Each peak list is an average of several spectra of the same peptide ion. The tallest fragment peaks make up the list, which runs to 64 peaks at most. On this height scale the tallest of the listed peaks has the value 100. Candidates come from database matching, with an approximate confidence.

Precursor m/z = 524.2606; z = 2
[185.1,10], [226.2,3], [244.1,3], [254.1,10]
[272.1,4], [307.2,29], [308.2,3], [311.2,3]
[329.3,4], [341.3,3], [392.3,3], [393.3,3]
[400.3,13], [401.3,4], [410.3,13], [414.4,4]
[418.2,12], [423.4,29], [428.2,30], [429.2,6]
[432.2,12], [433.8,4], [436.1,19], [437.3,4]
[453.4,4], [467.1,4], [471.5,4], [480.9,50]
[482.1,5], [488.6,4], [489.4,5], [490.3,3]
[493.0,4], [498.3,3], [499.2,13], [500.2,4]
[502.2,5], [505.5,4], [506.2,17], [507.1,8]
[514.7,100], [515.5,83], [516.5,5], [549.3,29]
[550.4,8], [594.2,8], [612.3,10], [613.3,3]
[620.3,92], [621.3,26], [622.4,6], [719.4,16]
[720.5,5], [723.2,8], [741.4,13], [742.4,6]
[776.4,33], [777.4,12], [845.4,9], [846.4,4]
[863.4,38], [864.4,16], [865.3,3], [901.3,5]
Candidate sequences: {"SPSGVALEC(+57.02)K": "99%"}
Modified residues: carbamidomethylation on C9
Intensity explained: 62%
Source protein: Cytidine deaminase (cdd, P0ABF6)
Location: 209-218
Annotated peaks: {"y5": 620.3, "y9^2+": 480.9, "y8": 863.4, "y7": 776.4, "b5": 428.2, "y4": 549.3, "y8-H2O^2+": 423.4, "y2": 307.2, "y5 iso1": 621.3, "y3": 436.1, "y8 iso1": 864.4, "y6": 719.4, "b5-H2O": 410.3, "b6": 499.2, "b8": 741.4, "y8^2+": 432.2, "y7 iso1": 777.4, "y3-H2O": 418.2, "b3-H2O": 254.1, "b7": 612.3, "b2": 185.1, "y8-H2O": 845.4, "y4 iso1": 550.4, "b5 iso1": 429.2, "b8 iso1": 742.4, "y6 iso1": 720.5, "b3": 272.1, "b6 iso1": 500.2, "y3 iso1": 437.3, "a3": 244.1, "b7 iso1": 613.3}

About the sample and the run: Species sampled: Escherichia coli. Spectra were acquired by CID fragmentation. Fragment tolerance: 0.5 m/z.